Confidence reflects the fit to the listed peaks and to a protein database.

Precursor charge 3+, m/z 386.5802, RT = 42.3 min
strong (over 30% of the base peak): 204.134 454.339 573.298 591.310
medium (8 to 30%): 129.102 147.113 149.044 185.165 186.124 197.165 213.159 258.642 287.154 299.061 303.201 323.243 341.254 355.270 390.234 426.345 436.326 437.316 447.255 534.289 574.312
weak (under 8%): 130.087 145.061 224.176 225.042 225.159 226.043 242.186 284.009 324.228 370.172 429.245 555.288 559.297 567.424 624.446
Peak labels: 147.113 -> y1 +K; 204.134 -> y2 +G; 303.201 -> y3 +V; 390.234 -> y4 +S; 447.255 -> y5 +G; 534.289 -> y6 +S; 591.310 -> y7 +G; 242.186 -> b2 +KL; 341.254 -> b3 +V; 454.339 -> b4 +L; 567.424 -> b5 +L; 624.446 -> b6 +G; 129.102 -> y1-H2O; 130.087 -> y1-NH3; 186.124 -> y2-H2O; 429.245 -> y5-H2O; 258.642 -> y6-H2O^2; 573.298 -> y7-H2O; 287.154 -> y7-H2O^2; 224.176 -> b2-H2O; 225.159 -> b2-NH3; 323.243 -> b3-H2O; 324.228 -> b3-NH3; 436.326 -> b4-H2O; 437.316 -> b4-NH3; 426.345 -> a4; 145.061 -> internal GS; 185.165 -> internal LV-CO; 213.159 -> internal LV
Peptide candidates: {"KLVLLGSGSVGK": "99%"}
Modified residues: none
Elemental formula: C52H96N14O15
Monoisotopic mass: 1156.7180 Da
Precursor mass error: +0.7 ppm
Intensity explained: 82%
Backbone bonds with an ion: 10 of 11
Protein: Ras-related protein Rab-17 (RAB17, Q9H0T7)
Location: 21-32
Species: Homo sapiens
Order taken from the database: K1-L2

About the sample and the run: Species sampled: Homo sapiens. Fragmented by HCD.